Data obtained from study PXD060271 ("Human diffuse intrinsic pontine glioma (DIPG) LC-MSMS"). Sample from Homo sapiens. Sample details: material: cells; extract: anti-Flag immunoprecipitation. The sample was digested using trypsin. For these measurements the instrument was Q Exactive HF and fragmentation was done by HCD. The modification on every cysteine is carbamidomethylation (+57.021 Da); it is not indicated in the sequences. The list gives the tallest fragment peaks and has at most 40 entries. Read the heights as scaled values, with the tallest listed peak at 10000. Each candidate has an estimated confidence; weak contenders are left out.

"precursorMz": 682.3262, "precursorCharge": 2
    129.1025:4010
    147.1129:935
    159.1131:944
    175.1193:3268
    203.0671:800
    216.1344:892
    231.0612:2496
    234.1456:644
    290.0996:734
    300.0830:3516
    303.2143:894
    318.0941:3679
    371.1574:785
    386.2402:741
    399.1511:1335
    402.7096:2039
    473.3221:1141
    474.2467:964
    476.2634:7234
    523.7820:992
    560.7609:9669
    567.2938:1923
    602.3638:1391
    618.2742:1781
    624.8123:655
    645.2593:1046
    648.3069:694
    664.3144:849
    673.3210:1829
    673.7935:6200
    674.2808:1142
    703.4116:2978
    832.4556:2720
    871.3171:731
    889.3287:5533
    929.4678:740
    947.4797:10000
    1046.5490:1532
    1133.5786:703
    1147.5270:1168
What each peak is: 947.4797 -> y8; 318.0941 -> b3; 300.0830 -> b3-H2O; 175.1193 -> y1; 703.4116 -> y6; 832.4556 -> y7; 231.0612 -> b2; 567.2938 -> y10++; 673.3210 -> parent-H2O++; 1046.5490 -> y9; 602.3638 -> y5; 399.1511 -> b4-H2O; 473.3221 -> y4; 523.7820 -> y9++; 474.2467 -> y8++; 303.2143 -> y2; 203.0671 -> a2; 929.4678 -> y8-H2O; 290.0996 -> a3; 1133.5786 -> y10; 624.8123 -> y11++
First choice: DDSVDETEAVKR
Chance of being right: 0.99
Also possible: -
Modified residues: none
Monoisotopic mass: 1362.6263 Da
Precursor mass error: +8.5 ppm
Share of listed intensity explained: 48%
Bonds covered: 10 of 11
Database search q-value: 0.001
Protein: Serrate RNA effector molecule homolog (SRRT, Q9BXP5)
Taxon: Homo sapiens
Precursor neutral mass: 1362.638 Da
Specificity: one end was not made by the enzyme
Order taken from the database: A9-V10